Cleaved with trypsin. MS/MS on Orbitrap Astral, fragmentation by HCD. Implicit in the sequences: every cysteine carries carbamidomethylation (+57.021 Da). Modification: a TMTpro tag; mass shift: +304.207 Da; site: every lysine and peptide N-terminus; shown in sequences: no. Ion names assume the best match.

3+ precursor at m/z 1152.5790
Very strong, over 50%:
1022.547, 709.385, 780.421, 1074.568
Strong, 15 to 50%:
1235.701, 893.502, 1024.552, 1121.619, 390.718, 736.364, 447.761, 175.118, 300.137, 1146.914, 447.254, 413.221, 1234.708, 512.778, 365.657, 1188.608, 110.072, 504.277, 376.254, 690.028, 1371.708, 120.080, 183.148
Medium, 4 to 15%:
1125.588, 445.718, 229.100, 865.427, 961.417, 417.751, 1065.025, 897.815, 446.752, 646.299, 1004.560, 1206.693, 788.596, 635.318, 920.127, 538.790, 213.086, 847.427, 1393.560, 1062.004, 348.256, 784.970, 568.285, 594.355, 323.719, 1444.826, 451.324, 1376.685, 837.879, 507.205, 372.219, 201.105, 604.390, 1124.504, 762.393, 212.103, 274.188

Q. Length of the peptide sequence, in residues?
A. Length: 29 residues.

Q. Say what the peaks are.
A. 120.080 [imm. F]; 175.118 [y1]; 212.103 [int NP]; 274.188 [y2]; 348.256 [a1]; 376.254 [b1]; 504.277 [y4]; 594.355 [b3]; 635.318 [y5]; 709.385 [b4]; 736.364 [y6]; 780.421 [b5]; 893.502 [b6]; 1022.547 [b7]; 1074.568 [y9]; 1121.619 [b8]; 1146.914 [parent-NH3³⁺]; 1188.608 [y10]; 1234.708 [b9]; 1376.685 [y12]

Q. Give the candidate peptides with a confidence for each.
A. AFADALEVIPM(ox)ALSENSGMNPIQTMTEVR
Reliability: strong, 85%
Competing matches: AFADALEVIPMALSENSGM(ox)NPIQTMTEVR (very weak, 15%)
Positional isomers that this scan does not fully resolve.

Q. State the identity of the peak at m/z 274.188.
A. m/z 274.188 = y2; the last 2 residues (VR), charge 1+.

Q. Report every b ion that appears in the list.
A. b1, b3, b4, b5, b6, b7, b8 and b9.

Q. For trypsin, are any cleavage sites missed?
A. No.

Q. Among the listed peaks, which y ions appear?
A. y1, y2, y4, y5, y6, y9, y10 and y12.